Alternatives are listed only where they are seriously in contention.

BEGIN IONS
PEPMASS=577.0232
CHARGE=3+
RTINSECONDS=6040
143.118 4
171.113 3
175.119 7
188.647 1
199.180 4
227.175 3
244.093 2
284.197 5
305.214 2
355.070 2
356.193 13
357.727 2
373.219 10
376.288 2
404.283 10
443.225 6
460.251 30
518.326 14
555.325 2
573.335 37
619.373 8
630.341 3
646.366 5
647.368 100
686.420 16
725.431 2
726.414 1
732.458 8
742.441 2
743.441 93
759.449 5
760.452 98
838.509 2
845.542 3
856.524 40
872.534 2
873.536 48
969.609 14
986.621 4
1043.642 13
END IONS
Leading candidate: [TMTpro]-VNELLLGILSPTR [confident, 99%]
Modifications: a TMTpro tag on the N-terminus
Calculated monoisotopic mass: 1728.0470 Da
Explained intensity: 97%
From protein: Zyg-11 related, cell cycle regulator (Zer1, A0ABK0LLN4)
Residues: 585-597
Protein's organism: Rattus norvegicus
Observed mass: 1728.048 Da
Stretches of unproven order: P11-T12
Interpreted peaks: 175.119 is y1, 373.219 is y3, 460.251 is y4, 573.335 is y5, 686.420 is y6, 743.441 is y7, 856.524 is y8, 969.609 is y9, 404.283 is b1, 518.326 is b2, 647.368 is b3, 760.452 is b4, 873.536 is b5, 986.621 is b6, 1043.642 is b7, 356.193 is y3-NH3, 443.225 is y4-NH3, 555.325 is y5-H2O, 725.431 is y7-H2O, 726.414 is y7-NH3, 838.509 is y8-H2O, 630.341 is b3-NH3, 742.441 is b4-H2O, 376.288 is a1, 619.373 is a3, 732.458 is a4, 845.542 is a5, 143.118 is internal-LG-CO, 171.113 is internal-LG, 199.180 is internal-LL-CO, 227.175 is internal-LL, 244.093 is internal-NE, 284.197 is internal-LLG, 305.214 is tag ion

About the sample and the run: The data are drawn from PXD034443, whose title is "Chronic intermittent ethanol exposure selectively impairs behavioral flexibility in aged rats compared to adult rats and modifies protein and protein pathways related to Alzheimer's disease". Source organism: Rattus norvegicus. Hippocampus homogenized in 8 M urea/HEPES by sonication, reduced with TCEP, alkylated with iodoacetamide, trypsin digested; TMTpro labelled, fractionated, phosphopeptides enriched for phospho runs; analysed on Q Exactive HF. Sample details: material: hippocampus; time: aged (70 weeks old at start); tmt mix: ethanol gavage and water gavage rats; fraction: 3. The proteins underwent trypsin digestion. Spectrometer: Q Exactive HF.